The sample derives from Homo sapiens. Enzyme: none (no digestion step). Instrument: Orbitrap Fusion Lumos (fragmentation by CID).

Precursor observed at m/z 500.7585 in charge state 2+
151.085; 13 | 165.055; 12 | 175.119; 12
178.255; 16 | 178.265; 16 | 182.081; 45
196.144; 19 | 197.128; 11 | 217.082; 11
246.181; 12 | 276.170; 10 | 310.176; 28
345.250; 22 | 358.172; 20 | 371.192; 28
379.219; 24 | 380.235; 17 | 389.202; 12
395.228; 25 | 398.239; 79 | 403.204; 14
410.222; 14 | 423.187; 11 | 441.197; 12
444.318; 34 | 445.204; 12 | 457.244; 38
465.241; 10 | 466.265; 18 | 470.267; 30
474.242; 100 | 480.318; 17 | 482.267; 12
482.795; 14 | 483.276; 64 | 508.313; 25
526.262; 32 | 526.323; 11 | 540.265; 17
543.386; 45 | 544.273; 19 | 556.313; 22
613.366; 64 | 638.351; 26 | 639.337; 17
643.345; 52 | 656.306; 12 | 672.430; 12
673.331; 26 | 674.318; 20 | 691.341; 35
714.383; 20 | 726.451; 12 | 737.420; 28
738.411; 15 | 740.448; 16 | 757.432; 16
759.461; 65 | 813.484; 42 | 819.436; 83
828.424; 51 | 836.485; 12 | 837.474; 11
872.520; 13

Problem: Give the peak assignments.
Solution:
- y1 +Y, 182.081
- y2 +K, 310.176
- y3 +F, 457.244
- y4 +V, 556.313
- y5 +S, 643.345
- y6 +A, 714.383
- y7 +N, 828.424
- y8++ +T, 465.241
- b4, 358.172
- b5 +S, 445.204
- b6 +V, 544.273
- b7 +F, 691.341
- b8 +K, 819.436
- b8++, 410.222
- b6-H2O, 526.262
- b7-H2O, 673.331
- b7-NH3, 674.318

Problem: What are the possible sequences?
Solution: ATNASVFKY
Probability: 99%
Alternative assignments: none
Likely co-fragmented peptide: QISEVVVVK (2+, m/z 500.81): y2 246.181, y3 345.250, y4 444.318, y5 543.386, y6 672.430, y7 759.461